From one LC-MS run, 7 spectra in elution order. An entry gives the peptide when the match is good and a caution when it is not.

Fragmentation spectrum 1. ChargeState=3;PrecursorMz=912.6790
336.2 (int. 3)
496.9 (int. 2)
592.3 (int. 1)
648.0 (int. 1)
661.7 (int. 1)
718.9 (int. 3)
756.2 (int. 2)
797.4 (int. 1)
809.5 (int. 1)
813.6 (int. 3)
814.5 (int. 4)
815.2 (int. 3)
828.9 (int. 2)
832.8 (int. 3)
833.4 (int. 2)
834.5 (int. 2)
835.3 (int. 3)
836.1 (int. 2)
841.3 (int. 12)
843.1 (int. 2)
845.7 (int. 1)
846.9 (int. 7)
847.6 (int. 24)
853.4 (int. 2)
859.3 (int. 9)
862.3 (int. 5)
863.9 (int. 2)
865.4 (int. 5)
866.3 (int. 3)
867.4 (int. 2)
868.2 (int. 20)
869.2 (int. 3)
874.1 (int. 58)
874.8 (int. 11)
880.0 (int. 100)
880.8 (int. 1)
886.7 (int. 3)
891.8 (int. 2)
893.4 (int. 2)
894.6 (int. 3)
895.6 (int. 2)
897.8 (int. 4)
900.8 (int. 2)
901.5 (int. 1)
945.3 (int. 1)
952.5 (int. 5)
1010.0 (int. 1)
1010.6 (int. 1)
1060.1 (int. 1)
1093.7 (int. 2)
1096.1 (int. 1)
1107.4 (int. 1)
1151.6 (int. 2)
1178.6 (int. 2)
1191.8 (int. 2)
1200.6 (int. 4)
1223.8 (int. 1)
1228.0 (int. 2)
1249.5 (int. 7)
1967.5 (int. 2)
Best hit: HTPNTS[+79.9663]DNEGSDTEVC[+57.0215]GSNS[+79.9663]PSKR
Confidence in the match: outside chance, 25%
Alternatives: HTPNT[+79.9663]SDNEGSDTEVC[+57.0215]GSNS[+79.9663]PSKR, outside chance, 15%; HTPNTS[+79.9663]DNEGSDTEVC[+57.0215]GSNSPS[+79.9663]KR, outside chance, 5%; HTPNTS[+79.9663]DNEGS[+79.9663]DTEVC[+57.0215]GSNSPSKR, outside chance, 5%
The peaks do not settle the modification site.
Fragment matches (best match): prec-H3PO4+++ at 880.0; y22++ at 1249.5; y17++ at 952.5; y22-H3PO4++ at 1200.6; y8-H3PO4+ at 814.5; b7-H2O+ at 815.2; b13++ at 718.9; b15++ at 832.8; b3+ at 336.2; y21-H2O++ at 1191.8

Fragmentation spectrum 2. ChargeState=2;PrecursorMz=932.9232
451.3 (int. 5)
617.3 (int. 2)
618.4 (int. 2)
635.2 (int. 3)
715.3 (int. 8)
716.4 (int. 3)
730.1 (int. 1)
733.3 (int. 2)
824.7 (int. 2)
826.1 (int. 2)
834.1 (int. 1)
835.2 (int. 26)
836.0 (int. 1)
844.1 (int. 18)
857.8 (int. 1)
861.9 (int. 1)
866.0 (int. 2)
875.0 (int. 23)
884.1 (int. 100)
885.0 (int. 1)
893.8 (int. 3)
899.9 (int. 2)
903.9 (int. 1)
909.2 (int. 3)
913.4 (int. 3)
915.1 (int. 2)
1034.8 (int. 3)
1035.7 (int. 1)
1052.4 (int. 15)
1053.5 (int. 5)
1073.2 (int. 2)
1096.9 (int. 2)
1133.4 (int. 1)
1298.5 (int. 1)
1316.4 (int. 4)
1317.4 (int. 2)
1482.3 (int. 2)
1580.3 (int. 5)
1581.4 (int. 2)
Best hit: RKPS[+79.9663]PS[+79.9663]PPPPTATESR
Confidence in the match: uncertain, 50%
Alternatives: RKPS[+79.9663]PSPPPPTATES[+79.9663]R, outside chance, 15%; RKPS[+79.9663]PSPPPPTAT[+79.9663]ESR, outside chance, 5%; RKPS[+79.9663]PSPPPPT[+79.9663]ATESR, outside chance, 5%
The peaks do not settle the modification site.
Fragment matches (best match): prec-H3PO4++ at 884.1; y10+ at 1052.4; b6-H3PO4+ at 715.3; y10+ isotope at 1053.5; y14+ at 1580.3; b4-H3PO4+ at 451.3; y12+ at 1316.4; b6-H3PO4+ isotope at 716.4; b8-H3PO4+ at 909.2; y12+ isotope at 1317.4; y14+ isotope at 1581.4; y12-H2O+ at 1298.5

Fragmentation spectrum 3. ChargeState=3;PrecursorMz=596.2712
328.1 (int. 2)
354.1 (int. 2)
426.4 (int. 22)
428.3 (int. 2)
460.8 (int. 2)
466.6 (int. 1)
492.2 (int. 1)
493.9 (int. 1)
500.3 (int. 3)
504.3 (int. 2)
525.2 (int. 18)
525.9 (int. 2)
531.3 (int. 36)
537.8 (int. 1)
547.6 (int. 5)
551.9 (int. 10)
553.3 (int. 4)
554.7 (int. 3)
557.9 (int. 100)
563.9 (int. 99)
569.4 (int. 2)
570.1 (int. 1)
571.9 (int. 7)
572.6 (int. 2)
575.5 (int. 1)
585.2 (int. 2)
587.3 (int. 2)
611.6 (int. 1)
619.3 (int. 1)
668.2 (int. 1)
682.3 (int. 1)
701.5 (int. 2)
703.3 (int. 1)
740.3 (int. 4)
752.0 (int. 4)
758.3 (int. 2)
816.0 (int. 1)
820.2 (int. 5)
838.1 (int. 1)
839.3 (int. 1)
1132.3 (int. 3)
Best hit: RQS[+79.9663]TESS[+79.9663]PVPLNRR
Confidence in the match: probable, 95%
Alternatives: none close
Fragment matches: b9-H2O++ or y4+ at 557.9; prec-H3PO4+++ at 563.9; y7++ at 426.4; a4+ at 525.2; b9+ at 1132.3; y8-H3PO4++ at 460.8; y5++ at 328.1; b7-H3PO4+ at 838.1

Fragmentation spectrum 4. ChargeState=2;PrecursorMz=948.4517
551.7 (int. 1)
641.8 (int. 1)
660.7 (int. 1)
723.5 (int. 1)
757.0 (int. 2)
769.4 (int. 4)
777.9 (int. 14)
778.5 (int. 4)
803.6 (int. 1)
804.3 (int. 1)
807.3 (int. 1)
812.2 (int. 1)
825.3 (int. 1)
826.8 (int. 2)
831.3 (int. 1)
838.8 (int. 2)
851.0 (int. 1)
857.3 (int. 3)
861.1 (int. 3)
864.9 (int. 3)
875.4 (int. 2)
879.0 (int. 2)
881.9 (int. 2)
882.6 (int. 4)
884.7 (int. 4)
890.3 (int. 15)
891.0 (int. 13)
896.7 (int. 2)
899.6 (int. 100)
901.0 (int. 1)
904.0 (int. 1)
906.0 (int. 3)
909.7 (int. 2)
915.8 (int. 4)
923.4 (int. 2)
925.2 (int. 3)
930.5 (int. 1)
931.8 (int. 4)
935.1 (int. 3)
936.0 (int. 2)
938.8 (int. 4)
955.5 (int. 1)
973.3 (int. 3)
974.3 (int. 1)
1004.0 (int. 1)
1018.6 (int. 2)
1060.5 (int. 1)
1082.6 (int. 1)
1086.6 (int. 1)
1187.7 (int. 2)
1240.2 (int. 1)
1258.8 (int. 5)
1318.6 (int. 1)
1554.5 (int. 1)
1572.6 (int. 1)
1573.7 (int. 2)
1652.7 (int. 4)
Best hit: SSS[+79.9663]PAKAVDEGKVNMAPK
Confidence in the match: favoured, 65%
Alternatives: S[+79.9663]SSPAKAVDEGKVNMAPK, outside chance, 20%
The peaks do not settle the modification site.
Fragment matches (best match): prec-H3PO4++ at 899.6; y15++ or b16-H3PO4++ at 777.9; y12+ at 1258.8; y7-H2O+ at 769.4; b16+ at 1652.7; y9+ at 973.3; b17++ at 875.4; b9-H3PO4+ at 825.3; y9+ isotope at 974.3

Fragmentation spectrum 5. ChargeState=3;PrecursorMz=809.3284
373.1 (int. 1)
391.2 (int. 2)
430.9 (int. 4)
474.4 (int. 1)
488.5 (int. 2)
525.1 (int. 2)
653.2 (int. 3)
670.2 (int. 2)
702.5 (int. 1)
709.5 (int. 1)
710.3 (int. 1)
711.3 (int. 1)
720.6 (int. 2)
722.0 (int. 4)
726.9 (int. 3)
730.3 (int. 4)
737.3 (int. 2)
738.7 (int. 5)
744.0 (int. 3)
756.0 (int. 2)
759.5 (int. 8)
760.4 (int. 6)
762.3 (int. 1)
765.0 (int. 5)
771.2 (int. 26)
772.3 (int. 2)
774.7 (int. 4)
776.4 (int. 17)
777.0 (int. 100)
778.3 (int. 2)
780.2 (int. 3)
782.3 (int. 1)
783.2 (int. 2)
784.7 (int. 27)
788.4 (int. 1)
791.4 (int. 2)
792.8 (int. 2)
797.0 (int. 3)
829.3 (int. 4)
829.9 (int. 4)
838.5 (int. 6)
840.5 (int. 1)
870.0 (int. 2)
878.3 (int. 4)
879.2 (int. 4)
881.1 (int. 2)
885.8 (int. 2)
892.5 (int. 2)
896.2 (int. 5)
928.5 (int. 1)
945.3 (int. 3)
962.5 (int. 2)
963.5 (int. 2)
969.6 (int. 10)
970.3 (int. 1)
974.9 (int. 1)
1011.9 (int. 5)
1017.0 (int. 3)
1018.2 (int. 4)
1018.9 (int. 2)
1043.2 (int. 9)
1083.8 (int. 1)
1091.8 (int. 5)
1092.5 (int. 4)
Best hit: DKFFDEEES[+79.9663]EDDDRDVVTR
Confidence in the match: probable, 95%
Alternatives: none close
Fragment matches: prec-H3PO4+++ at 777.0; y18+++ at 771.2; y16-H3PO4++ at 969.6; y17-H3PO4++ at 1043.2; y14-H3PO4++ at 838.5; b5+ at 653.2

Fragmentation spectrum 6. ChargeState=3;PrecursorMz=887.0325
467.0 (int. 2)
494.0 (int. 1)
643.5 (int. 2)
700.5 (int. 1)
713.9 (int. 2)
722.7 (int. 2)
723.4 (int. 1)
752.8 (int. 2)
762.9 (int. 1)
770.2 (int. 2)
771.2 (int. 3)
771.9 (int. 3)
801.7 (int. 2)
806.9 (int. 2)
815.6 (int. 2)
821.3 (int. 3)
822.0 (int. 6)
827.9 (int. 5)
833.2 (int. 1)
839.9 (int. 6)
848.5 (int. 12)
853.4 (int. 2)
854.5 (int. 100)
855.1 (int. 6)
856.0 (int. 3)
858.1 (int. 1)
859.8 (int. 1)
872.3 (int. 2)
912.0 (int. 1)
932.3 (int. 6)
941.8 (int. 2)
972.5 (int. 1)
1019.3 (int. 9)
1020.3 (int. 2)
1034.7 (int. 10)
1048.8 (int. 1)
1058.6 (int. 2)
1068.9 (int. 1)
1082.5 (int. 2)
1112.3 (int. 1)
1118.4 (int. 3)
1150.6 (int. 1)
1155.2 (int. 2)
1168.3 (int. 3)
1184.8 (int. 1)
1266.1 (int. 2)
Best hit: RS[+79.9663]TS[+79.9663]PHDVDLC[+57.0215]LVSPC[+57.0215]EFSHR
Confidence in the match: favoured, 65%
Alternatives: RST[+79.9663]S[+79.9663]PHDVDLC[+57.0215]LVSPC[+57.0215]EFSHR, outside chance, 20%
The peaks do not settle the modification site.
Fragment matches (best match): prec-H3PO4+++ at 854.5; y17++ at 1034.7; y8+ at 1019.3; y7+ at 932.3; b12++ at 771.2; b13-H3PO4++ at 771.9; y9+ at 1118.4; y19++ at 1168.3; b9+ at 1155.2; y8+ isotope at 1020.3; b12-H3PO4++ at 722.7

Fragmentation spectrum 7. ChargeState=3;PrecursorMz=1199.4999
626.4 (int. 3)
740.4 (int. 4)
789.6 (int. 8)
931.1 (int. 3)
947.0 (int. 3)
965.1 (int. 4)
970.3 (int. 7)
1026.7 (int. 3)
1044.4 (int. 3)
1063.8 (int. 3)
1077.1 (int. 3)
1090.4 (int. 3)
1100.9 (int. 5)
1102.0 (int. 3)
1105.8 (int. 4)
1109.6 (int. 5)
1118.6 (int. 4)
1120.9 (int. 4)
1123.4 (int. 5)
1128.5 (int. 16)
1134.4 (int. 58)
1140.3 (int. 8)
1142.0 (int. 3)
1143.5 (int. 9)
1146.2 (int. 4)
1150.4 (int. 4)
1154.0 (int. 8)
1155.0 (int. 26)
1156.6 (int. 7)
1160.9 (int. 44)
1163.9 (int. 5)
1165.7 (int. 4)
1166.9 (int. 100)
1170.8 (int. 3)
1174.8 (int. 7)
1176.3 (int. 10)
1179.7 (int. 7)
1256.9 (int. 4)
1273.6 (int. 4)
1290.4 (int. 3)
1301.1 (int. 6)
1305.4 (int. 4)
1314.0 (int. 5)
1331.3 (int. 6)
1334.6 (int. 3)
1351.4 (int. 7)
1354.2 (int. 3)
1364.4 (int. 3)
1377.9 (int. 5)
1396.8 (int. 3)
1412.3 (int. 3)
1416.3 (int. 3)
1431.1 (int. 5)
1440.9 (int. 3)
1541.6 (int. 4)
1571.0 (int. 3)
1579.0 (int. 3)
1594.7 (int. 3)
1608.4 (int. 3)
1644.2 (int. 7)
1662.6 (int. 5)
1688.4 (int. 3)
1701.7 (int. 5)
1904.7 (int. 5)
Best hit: HGSS[+79.9663]RS[+79.9663]VVDMDLEDTDDGDDNAPLFYQPGKR
Confidence in the match: outside chance, 30%
Alternatives: HGS[+79.9663]SRS[+79.9663]VVDMDLEDTDDGDDNAPLFYQPGKR, outside chance, 30%; HGS[+79.9663]S[+79.9663]RSVVDMDLEDTDDGDDNAPLFYQPGKR, outside chance, 25%
The peaks do not settle the modification site.
Fragment matches (best match): prec-H3PO4+++ at 1166.9; y10+ at 1176.3; b20++ or y30+++ at 1154.0; y14++ at 789.6; b24++ at 1351.4; b8+ at 970.3; b11+ at 1331.3; y23++ at 1314.0; y29++ at 1701.7; b16+ at 1904.7; b30-H3PO4++ at 1662.6; y11-NH3+ at 1273.6; y19++ at 1077.1; b14+ at 1688.4

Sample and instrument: The sample was prepared from Mus musculus. Experimental condition: run type: fraction series; material: testis; extract: phosphopeptides, SCX-IMAC enrichment; fraction: 12. Protein digestion was performed with trypsin. Peptides were fragmented with CID and the spectra were recorded on LTQ Orbitrap. Fragment tolerance: 0.5 m/z.